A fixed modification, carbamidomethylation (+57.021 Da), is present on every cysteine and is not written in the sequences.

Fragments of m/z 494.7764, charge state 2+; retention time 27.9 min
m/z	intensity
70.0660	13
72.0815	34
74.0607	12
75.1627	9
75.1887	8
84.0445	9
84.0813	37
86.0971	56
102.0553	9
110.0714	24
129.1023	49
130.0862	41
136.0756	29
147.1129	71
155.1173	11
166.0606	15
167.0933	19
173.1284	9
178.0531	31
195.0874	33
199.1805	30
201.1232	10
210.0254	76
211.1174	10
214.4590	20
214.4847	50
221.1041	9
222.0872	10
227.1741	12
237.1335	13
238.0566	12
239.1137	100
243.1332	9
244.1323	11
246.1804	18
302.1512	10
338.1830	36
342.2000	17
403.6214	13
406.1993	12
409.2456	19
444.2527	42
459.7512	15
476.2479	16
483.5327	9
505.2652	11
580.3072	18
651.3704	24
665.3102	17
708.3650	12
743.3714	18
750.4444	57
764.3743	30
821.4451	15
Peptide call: THVIEYVK (0.99)
Modified residues: none
Formula: C46H73N11O13
Calculated monoisotopic mass: 987.5389 Da
Share of listed intensity explained: 60%
Bonds covered: 6 of 7
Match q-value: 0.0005
Protein match: Vacuolar protein sorting-associated protein 54 (VPS54, Q12071)
Location: 150-157
Protein's organism: Saccharomyces cerevisiae
Stretches of unproven order: I4-E5
Interpreted peaks:
147.1129 → y1 +K
246.1804 → y2 +V
409.2456 → y3 +Y
651.3704 → y5 +IE
750.4444 → y6 +V
444.2527 → y7^2+ +H
239.1137 → b2 +TH
338.1830 → b3 +V
580.3072 → b5 +IE
743.3714 → b6 +Y
129.1023 → y1-18
130.0862 → y1-17
221.1041 → b2-18
74.0607 → a1
211.1174 → a2
237.1335 → internal HV
243.1332 → internal IE
342.2000 → internal VIE
406.1993 → internal IEY
505.2652 → internal VIEY
72.0815 → immonium V
84.0445 → immonium E-18
84.0813 → immonium K-17
86.0971 → immonium L/I
102.0553 → immonium E
110.0714 → immonium H
136.0756 → immonium Y

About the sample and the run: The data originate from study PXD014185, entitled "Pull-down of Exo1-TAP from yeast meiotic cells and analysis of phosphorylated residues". Sample from Saccharomyces cerevisiae. Digested with trypsin. The instrument was Q Exactive HF-X, and the fragmentation method was HCD.